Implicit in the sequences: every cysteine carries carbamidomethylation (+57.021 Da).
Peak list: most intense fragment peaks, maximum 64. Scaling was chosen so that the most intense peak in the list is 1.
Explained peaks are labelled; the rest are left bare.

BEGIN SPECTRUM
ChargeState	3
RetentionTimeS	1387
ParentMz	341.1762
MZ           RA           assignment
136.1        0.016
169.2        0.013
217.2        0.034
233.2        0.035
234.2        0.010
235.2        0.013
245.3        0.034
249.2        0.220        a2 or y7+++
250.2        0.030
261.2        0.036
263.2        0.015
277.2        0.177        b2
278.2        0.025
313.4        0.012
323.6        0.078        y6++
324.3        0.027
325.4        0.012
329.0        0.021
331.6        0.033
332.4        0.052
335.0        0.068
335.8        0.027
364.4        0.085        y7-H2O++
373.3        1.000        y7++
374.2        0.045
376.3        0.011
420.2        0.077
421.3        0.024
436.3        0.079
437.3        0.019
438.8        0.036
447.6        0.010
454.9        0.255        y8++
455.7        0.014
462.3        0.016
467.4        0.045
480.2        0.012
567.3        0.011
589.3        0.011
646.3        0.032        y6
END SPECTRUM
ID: LYVGSMHSK (very strong)
Chemical formula: C45H72N12O13S
Mass error: +0.5 ppm
Share of listed intensity explained: 67%
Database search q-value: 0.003
Precursor neutral mass: 1020.507 Da
Order taken from the database: G4-K9

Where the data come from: Source species: Magallana gigas. The proteins underwent trypsin digestion. Fragmentation method: CID. The fragment scans are low resolution (about ±0.5 m/z).